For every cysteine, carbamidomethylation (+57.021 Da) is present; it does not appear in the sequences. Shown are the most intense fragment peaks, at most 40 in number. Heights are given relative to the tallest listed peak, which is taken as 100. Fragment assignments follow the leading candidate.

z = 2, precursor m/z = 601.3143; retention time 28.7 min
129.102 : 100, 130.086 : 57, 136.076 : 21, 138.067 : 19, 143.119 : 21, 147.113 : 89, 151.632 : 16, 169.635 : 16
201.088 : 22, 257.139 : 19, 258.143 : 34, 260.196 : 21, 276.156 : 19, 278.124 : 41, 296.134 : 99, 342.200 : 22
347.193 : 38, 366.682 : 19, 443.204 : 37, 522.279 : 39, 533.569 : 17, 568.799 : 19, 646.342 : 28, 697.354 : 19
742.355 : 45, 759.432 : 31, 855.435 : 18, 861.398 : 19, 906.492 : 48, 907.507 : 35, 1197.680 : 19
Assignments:
129.10,y1-H2O
130.09,y1-NH3
147.11,y1
201.09,int AE
258.14,y2-H2O
276.16,y2
278.12,b3-H2O
296.13,b3
347.19,y3
443.20,b4
522.28,y9++
646.34,y6
742.36,b7
759.43,y7
855.44,b8
906.49,y8
Potential peptides: {"SAHFLDAIAEK": "99%"}
PTMs: none
Theoretical neutral mass: 1200.6139 Da
Backbone bonds with an ion: 8 of 10
Measured neutral mass: 1200.614 Da
Termini: one end was not made by the enzyme

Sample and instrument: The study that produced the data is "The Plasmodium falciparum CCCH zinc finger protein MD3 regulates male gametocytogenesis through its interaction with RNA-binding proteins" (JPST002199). The study asks how the CCCH zinc finger protein MD3 controls male gametocyte development in Plasmodium falciparum. Proximity labelling (BioID) of MD3 in gametocytes, followed by mass spectrometry of the biotinylated proteins, was used to map its interaction network. Conditions of this sample: organism: Plasmodium falciparum. The protease here was trypsin. The technique used to fragment the peptides was HCD.